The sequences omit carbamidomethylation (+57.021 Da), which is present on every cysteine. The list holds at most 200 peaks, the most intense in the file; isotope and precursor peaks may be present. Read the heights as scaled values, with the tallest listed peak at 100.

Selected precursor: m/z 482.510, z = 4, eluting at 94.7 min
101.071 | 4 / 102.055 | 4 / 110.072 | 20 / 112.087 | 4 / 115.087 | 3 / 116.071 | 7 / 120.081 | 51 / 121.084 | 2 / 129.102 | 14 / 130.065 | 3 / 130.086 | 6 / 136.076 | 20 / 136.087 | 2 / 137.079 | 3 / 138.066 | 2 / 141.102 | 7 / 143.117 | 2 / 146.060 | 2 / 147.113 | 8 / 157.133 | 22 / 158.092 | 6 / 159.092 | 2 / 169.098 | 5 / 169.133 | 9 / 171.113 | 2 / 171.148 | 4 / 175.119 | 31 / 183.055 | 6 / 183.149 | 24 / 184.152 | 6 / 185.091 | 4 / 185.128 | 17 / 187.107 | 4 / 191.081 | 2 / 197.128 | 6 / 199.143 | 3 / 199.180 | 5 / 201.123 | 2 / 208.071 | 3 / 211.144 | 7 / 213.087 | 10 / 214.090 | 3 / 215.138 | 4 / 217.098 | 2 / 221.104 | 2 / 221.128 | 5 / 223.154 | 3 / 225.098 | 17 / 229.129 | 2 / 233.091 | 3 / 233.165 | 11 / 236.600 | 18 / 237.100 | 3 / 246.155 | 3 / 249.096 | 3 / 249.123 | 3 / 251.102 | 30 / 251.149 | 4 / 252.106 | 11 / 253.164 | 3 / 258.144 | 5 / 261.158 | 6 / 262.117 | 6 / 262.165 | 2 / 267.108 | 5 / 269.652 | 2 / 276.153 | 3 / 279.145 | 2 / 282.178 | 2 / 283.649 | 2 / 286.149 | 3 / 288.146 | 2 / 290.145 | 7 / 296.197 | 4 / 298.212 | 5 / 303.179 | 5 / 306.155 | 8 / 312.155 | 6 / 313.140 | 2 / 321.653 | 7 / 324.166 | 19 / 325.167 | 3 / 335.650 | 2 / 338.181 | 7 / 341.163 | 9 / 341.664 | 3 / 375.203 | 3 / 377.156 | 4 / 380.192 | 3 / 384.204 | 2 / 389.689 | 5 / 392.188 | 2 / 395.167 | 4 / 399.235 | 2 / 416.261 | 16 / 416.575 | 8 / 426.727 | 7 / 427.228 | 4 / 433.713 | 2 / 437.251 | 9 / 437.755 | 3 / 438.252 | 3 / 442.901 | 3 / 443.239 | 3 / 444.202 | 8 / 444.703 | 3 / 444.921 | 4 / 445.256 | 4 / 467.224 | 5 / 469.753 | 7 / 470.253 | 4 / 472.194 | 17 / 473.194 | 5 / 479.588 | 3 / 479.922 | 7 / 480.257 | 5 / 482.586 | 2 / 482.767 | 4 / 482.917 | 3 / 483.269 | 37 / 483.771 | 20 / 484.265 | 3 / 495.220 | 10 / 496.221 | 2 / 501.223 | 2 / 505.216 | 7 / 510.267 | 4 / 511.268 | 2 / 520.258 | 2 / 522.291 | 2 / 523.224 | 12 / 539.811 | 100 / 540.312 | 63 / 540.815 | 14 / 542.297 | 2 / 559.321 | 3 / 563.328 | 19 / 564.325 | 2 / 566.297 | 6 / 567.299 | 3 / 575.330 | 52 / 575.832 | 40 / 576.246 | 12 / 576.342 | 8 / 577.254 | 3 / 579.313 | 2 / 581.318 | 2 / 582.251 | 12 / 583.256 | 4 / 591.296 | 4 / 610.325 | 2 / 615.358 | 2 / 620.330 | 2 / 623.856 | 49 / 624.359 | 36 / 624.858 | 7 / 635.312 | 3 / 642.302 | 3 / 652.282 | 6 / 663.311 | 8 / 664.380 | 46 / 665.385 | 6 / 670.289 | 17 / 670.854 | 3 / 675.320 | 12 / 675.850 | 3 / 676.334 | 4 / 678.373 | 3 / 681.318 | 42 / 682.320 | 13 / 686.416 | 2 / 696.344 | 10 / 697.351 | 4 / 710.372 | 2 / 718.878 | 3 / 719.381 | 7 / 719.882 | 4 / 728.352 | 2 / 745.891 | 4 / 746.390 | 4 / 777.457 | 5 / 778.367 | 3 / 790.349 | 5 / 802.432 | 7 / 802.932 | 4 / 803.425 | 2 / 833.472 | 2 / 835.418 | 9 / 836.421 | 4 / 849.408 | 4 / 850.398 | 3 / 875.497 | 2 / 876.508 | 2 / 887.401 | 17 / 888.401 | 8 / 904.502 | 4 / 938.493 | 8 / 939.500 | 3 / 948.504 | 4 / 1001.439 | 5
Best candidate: VSHIEDPALIRWTYAR
Probability: 99%
Next best: none
Molecular formula: C88H135N25O24; Monoisotopic mass: 1926.0112 Da; Protein: NADH dehydrogenase [ubiquinone] 1 beta subcomplex subunit 4 (Ndufb4, Q9CQC7); Protein positions: 57-72; Species: Mus musculus; Measured neutral mass: 1926.011 Da
Assignments: 539.811: y8^2, 540.312: y8^2 iso1, 575.330: y9^2, 623.856: y10^2, 681.318: b6, 575.832: y9^2 iso1, 624.359: y10^2 iso1, 175.119: y1, 136.076: imm(Y), 110.072: imm(H), 324.166: b3, 540.815: y8^2 iso2, 682.320: b6 iso1, 696.344: y5, 495.220: int. HIED, 341.163: b6^2, 835.418: y6-NH3, 437.251: b4, 306.155: b3-H2O, 663.311: b6-H2O, 338.181: int. SHI, 624.858: y10^2 iso2, 802.432: y13^2, 426.727: y6^2, 566.297: b5, 158.092: y1-NH3, 389.689: b7^2, 169.098: b2-H2O, 298.212: int. ALI, 467.224: int. SHIE, 745.891: y12^2, 836.421: y6-NH3 iso1, 802.932: y13^2 iso1, 102.055: imm(E), 510.267: y4, 948.504: y7-NH3, 697.351: y5 iso1, 112.087: imm(R-NH3), 427.228: y6^2 iso1, 849.408: b8, 187.107: b2, 746.390: y12^2 iso1, 246.155: y2, 438.252: b4 iso1, 778.367: b7, 567.299: b5 iso1, 325.167: b3 iso1, 137.079: imm(Y) iso1, 341.664: b6^2 iso1, 380.192: int. HIE, 282.178: int. PAL, 159.092: imm(W), 392.188: y3-NH3, 496.221: int. HIED iso1, 511.268: y4 iso1, 229.129: y2-NH3, 283.649: b5^2
Likely also present: EHQQFITFLQR/3 at m/z 482.92, with 267.108: b2, 303.179: y2, 395.167: b3, 416.261: y3, 523.224: b4, 563.328: y4, 664.380: y5, 670.289: b5, 777.457: y6

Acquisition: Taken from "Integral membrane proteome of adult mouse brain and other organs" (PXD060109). The material is from Mus musculus. Sample conditions: genotype: wild type; material: skeletal muscle; extract: integral membrane fraction (carbonate-extracted); time: adult. The enzyme used for digestion was trypsin.